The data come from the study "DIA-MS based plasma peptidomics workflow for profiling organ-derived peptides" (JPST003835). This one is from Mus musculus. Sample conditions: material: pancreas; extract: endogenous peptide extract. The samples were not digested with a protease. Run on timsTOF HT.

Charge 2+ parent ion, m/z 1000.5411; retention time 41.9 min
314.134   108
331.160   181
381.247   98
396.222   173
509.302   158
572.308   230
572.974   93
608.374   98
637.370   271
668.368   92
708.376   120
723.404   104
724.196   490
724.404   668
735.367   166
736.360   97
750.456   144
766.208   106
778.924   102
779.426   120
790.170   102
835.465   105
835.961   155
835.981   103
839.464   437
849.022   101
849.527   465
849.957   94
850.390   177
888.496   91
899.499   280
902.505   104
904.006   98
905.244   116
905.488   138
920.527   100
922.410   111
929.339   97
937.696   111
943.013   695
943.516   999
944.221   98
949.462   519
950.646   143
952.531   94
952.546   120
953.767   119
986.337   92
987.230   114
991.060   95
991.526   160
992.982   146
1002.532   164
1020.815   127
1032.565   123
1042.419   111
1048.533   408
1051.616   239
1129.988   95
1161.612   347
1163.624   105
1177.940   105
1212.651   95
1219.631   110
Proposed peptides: {"SYQEKVDVVLGPIQLQSP": "99%"}
Modifications: none | Matched intensity: 49% | Cleavages seen: 10 of 17 | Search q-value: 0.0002 | Protein's organism: Mus musculus | Precursor neutral mass: 1999.068 Da | Order taken from the database: S1-V6, G11-I13
Peak identities: 943.516 = b17^2+ isotope | 943.013 = b17^2+ | 949.462 = b8 | 839.464 = y8 | 1048.533 = b9 | 1161.612 = b10 | 899.499 = b16^2+ | 1051.616 = y10 | 572.308 = y5 | 331.160 = y3 | 850.390 = b7 | 396.222 = int(GPIQ) | 735.367 = b6 | 991.526 = precursor-18^2+ | 835.961 = b15^2+ isotope | 779.426 = b14^2+ isotope | 952.546 = y9 | 314.134 = y3-17 | 835.465 = b15^2+ | 778.924 = b14^2+ | 381.247 = int(LGPI) | 668.368 = y6-17